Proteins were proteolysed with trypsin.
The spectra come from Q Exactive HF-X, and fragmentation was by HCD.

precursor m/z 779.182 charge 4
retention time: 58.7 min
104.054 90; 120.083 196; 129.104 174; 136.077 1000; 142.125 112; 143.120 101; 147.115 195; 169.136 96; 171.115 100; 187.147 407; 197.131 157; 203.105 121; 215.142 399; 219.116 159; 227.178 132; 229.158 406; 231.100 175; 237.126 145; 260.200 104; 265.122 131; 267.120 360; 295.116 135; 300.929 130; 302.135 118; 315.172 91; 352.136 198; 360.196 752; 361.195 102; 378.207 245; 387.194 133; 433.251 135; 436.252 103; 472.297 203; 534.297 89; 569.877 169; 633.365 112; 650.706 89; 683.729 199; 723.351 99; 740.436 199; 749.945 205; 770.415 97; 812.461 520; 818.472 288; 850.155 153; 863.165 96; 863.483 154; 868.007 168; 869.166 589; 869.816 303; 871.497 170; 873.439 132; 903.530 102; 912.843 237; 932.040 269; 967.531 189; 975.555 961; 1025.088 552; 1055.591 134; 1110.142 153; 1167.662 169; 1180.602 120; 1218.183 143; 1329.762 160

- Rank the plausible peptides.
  {"LTYMGLTDGLVSGAVHSTGDTVRPALQIIK": "very high, 99%"}

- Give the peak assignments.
  y(1) (147.12); y(2) (260.20); y(3) 2+ (187.15); y(10) 2+ (569.88); y(14) 2+ (749.95); y(15) 2+ (818.47); y(16) 2+ (868.01); y(17) 2+ (903.53); y(18) 2+ (932.04); y(19) 2+ (975.56); y(19) 3+ (650.71); y(20) 2+ (1025.09); y(20) 3+ (683.73); y(22) 2+ (1110.14); y(22) 3+ (740.44); y(23) 2+ (1167.66); y(24) 2+ (1218.18); y(24) 3+ (812.46); y(25) 3+ (850.16); y(26) 3+ (869.17); y(27) 3+ (912.84); b(2) (215.14); b(3) (378.21); y(1)-H2O (129.10); b(2)-H2O (197.13); b(3)-H2O (360.20); int. GL-CO (143.12); int. GL (171.12); int. II (227.18); int. TY-CO (237.13); int. TY (265.12); int. YM-CO (267.12); int. YM (295.12); int. VSGA (315.17); int. YMG (352.14); int. GLTD (387.19); M immonium (104.05); Y immonium (136.08)

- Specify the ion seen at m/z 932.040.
  Assignment for m/z 932.040: y(18) 2+, i.e. the last 18 residues (GAVHSTGDTVRPALQIIK), charge 2+.

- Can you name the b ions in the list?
  b2 and b3.

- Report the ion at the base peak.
  m/z 136.077 is Y immonium: the immonium ion of tyrosine.